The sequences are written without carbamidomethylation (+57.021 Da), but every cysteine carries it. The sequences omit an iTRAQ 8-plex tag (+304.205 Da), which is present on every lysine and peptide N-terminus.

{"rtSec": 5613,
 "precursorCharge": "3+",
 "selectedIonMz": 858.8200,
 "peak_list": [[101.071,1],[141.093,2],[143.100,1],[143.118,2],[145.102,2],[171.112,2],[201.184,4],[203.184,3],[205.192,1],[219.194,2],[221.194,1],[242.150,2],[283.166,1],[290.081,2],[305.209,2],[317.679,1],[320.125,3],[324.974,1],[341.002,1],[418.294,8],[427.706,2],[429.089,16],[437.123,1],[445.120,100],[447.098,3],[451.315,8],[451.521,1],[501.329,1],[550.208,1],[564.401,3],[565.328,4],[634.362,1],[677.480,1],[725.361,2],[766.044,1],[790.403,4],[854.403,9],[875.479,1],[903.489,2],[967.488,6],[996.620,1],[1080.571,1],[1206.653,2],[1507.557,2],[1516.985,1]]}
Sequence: IM(ox)CEILSGLQLGDFLIK
Certainty: 99%
Modified residues: oxidation on M2 | Matched intensity: 26% | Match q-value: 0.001 | Precursor neutral mass: 2573.438 Da | Order not shown by the fragments: S7-F14
What each peak is:
  101.07 Q immonium
  305.21 cleaved tag
  320.13 int. GDF
  418.29 b1
  451.32 y1
  501.33 b2-CH4SO
  564.40 y2
  565.33 b2
  677.48 y3
  725.36 b3
  790.40 b4-CH4SO
  854.40 b4
  903.49 b5-CH4SO
  967.49 b5
  1080.57 b6

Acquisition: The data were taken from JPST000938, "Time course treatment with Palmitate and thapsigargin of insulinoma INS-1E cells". Material from Rattus rattus was analysed. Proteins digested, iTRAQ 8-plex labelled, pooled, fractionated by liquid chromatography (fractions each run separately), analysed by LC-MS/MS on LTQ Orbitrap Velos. Sample details: material: INS-1E insulinoma cells; strain: INS-1E. The peptides result from digestion with trypsin. For these measurements the instrument was LTQ Orbitrap Velos and fragmentation was done by HCD.